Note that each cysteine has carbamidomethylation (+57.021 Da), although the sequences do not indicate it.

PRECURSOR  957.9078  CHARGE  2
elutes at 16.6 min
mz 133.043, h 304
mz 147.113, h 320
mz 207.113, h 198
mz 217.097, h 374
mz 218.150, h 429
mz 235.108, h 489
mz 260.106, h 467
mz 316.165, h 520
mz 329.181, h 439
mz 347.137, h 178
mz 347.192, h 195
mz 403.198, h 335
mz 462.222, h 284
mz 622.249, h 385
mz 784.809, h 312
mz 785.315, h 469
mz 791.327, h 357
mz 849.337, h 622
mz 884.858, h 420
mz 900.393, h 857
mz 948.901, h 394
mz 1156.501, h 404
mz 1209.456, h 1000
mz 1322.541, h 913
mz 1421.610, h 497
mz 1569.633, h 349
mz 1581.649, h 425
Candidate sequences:
- FSVCVLGDQQHCDEAK + a sodium ion in place of a proton (+21.982 Da) (site open) | fairly high, 90%
Protein: Large ribosomal subunit protein uL1 (RPL10A, P62906)
Peak labels:
133.04	Imm-C(cam)
147.11	y1
207.11	a2
217.10	b2-H2O
218.15	y2
235.11	b2
260.11	VC internal
316.17	b3-H2O
329.18	y3-H2O
347.14	SVC internal
347.19	y3
462.22	y4
622.25	y5
784.81	b13++
785.32	b13++ M+1
791.33	y13++
849.34	b14++
884.86	b15++
900.39	b8
948.90	prec-H2O++
1156.50	b10
1209.46	y10
1322.54	y11
1421.61	y12
1581.65	y13

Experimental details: This one is from Homo sapiens. Enzymatic digestion was performed using trypsin. Spectra from Q Exactive HF.